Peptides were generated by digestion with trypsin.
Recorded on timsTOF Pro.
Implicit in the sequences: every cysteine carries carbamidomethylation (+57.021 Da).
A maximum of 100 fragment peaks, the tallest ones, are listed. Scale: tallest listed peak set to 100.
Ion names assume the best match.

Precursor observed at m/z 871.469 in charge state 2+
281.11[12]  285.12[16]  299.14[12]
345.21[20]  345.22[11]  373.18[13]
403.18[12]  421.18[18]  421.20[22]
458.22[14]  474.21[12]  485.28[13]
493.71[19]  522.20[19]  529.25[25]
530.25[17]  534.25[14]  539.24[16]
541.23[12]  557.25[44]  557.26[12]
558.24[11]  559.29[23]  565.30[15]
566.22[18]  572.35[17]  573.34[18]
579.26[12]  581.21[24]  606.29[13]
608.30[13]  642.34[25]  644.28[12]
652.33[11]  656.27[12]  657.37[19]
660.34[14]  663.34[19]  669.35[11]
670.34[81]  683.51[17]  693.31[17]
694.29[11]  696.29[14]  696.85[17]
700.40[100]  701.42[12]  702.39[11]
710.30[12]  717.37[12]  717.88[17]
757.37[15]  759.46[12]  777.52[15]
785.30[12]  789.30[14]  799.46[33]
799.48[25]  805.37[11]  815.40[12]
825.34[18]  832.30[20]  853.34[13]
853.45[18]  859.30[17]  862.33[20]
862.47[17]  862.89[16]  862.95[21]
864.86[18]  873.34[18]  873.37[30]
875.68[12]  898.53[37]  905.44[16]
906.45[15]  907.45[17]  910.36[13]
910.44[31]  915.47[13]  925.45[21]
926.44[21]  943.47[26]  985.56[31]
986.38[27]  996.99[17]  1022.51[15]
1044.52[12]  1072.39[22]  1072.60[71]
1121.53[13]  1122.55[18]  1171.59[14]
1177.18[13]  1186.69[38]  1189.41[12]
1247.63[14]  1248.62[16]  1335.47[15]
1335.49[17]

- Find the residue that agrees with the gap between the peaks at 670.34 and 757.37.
  The interval measures 87.03 and matches serine (S), residue mass 87.03.

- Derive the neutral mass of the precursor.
  A neutral mass of 1740.923 Da follows from (m/z − 1.00728) × 2.

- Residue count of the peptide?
  Residue count: 16.

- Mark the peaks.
  y3 345.22, internal EQLS 458.22, b5-H2O 539.24, b5 557.26, y5 572.35, b6-H2O 652.33, y12++ 657.37, b6 670.34, y6 700.40, b7 757.37, y7 799.48, precursor-H2O++ 862.47, precursor-NH3++ 862.95, a9 915.47, b9-H2O 925.45, b9-NH3 926.44, b9 943.47, y9 985.56, y10 1072.60

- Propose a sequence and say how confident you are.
    LADEQLSSVVQNLAVR, confident
Apparently also in the isolation window: ATSFFDSCMLDMCR/2 at m/z 870.84, with y4 581.21, y5 694.29, y6 825.34, y8 1072.39